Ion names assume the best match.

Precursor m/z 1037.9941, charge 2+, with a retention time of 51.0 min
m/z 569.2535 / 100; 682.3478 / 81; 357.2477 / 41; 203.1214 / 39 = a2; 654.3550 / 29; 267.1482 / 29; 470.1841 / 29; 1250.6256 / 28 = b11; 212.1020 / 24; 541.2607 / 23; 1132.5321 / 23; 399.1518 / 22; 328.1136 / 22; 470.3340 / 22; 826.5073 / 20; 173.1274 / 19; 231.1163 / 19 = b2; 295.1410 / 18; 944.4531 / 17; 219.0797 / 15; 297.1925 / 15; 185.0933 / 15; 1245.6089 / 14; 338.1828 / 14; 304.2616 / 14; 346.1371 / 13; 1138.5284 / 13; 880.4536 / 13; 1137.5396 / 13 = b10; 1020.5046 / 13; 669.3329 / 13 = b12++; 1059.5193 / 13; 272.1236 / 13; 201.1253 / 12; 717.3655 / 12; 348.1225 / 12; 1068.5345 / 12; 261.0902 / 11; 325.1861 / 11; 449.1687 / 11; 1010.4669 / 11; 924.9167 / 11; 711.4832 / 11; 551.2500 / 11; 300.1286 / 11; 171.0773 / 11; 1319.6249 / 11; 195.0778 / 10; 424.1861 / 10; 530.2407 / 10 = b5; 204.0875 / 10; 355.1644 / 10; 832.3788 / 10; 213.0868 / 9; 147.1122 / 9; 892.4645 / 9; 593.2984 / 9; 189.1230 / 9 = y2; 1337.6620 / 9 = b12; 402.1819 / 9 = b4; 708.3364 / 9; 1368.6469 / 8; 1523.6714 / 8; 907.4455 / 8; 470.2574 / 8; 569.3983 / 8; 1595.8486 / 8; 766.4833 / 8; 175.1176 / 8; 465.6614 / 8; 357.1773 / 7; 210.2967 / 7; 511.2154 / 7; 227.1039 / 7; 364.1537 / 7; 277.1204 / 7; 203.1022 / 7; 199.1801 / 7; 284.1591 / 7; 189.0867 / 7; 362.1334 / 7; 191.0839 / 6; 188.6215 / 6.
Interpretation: MVNGQEELHVISMETTSIG (probable, 90%)
PTMs: none
Formula: C86H143N23O32S2
Precursor error: +1.2 ppm
Share of listed intensity explained: 12%
Backbone bonds with an ion: 7 of 18
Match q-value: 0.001
Taxon: Homo sapiens

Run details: Source species: Homo sapiens. The study compares the proteome of whole ejaculate with the proteomes of seminal plasma and spermatozoa separated from the same ejaculate. The aim is to judge whether ejaculate can serve as a simple specimen for protein markers of male fertility. Semen came from three healthy normozoospermic fertile donors; each fraction was measured by label-free shotgun proteomics with technical replicate injections. Conditions of this sample: material: spermatozoa; clinical group: healthy normozoospermic fertile. The proteins underwent trypsin digestion. What were the spectra measured on? Q Exactive HF.